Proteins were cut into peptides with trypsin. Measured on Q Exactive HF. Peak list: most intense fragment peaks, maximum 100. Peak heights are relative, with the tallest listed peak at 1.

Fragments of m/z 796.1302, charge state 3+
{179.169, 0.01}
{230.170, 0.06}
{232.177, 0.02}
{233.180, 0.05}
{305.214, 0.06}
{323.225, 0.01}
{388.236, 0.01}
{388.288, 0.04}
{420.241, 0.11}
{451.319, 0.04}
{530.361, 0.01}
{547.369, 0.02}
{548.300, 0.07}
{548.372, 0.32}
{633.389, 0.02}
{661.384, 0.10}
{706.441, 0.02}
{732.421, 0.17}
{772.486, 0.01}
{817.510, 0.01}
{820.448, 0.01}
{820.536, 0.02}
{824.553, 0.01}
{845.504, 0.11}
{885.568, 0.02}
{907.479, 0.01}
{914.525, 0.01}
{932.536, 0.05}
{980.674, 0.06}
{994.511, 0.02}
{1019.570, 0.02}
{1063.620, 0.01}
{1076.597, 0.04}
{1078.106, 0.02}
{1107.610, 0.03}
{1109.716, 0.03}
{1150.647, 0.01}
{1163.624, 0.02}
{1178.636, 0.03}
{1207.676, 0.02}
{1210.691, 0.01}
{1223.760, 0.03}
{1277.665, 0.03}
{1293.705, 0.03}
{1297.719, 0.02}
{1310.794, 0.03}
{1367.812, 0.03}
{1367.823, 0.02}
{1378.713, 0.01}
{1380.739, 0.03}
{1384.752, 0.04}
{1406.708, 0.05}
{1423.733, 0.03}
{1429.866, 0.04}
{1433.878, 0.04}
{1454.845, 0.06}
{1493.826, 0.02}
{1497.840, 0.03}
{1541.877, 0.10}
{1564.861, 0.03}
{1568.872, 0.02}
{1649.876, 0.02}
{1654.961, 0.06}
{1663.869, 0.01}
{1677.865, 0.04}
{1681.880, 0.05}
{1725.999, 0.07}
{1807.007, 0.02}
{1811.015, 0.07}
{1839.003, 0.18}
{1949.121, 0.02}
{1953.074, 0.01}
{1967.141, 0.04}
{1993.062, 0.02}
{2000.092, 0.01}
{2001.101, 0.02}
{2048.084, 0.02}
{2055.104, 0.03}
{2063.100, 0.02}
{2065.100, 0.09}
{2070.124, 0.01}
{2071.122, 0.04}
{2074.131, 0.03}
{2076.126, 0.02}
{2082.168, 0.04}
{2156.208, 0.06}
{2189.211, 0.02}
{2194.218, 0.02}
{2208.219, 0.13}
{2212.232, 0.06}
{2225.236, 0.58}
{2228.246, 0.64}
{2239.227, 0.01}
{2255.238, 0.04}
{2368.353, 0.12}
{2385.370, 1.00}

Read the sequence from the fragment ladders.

Precursor: m/z 796.1302; charge: 3+; neutral mass: 2385.369 Da.

Here is the y series, read from the C-terminus and starting from water plus a proton (19.018):
y1 451.319: +432.301 = K(+304.21)
y2 548.372: +97.053 = P
y3 980.674: +432.302 = K(+304.21)
y4 1109.716: +129.042 = E
y5 1223.760: +114.044 = N
y6 1310.794: +87.034 = S
y7 1367.812: +57.018 = G
y8 1454.845: +87.033 = S
y9 1541.877: +87.032 = S
y10 1654.961: +113.084 = L/I
y11 1725.999: +71.038 = A
y13 1967.141: +241.142 = a gap, perhaps L/I + Q
Interval from the last y ion to the full peptide (MH+): 419.24 = D with the terminal +304.21

The b series is read from the N-terminus and starts from a proton (1.007):
b1 420.241: +419.234 = D with the terminal +304.21
b2 548.300: +128.059 = Q
b3 661.384: +113.084 = L/I
b4 732.421: +71.037 = A
b5 845.504: +113.083 = L/I
b6 932.536: +87.032 = S
b7 1019.570: +87.034 = S
b8 1076.597: +57.027 = G
b9 1163.624: +87.027 = S
b10 1277.665: +114.041 = N
b11 1406.708: +129.043 = E
b12 1839.003: +432.295 = K(+304.21)
The gap from the last b ion to the whole peptide (MH+, less water) is 529.36, which corresponds to a gap, perhaps K(+304.21) + P

The spectrum is assigned to (tmtpro)-DQLALSSGSNEK(tmtpro)PK(tmtpro), calculated mass 2385.369 Da. The mass differences alone cannot distinguish L from I.

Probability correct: 99%
Fragment ions:
y2	548.37
b12	1839.00
b4	732.42
b1	420.24
b5	845.50
b3	661.38
y9	1541.88
b2	548.30
y11	1726.00
a12	1811.02
y3	980.67
intact tag	305.21
y8	1454.85
y10	1654.96
b11	1406.71
b6	932.54
y13	1967.14
y1	451.32
b8	1076.60
b10	1277.67
y5	1223.76
y4	1109.72
y7	1367.81
y6	1310.79
a3	633.39
y13-18	1949.12
b7	1019.57
b9	1163.62
b6-18	914.53
y2-18	530.36
a11	1378.71
a5	817.51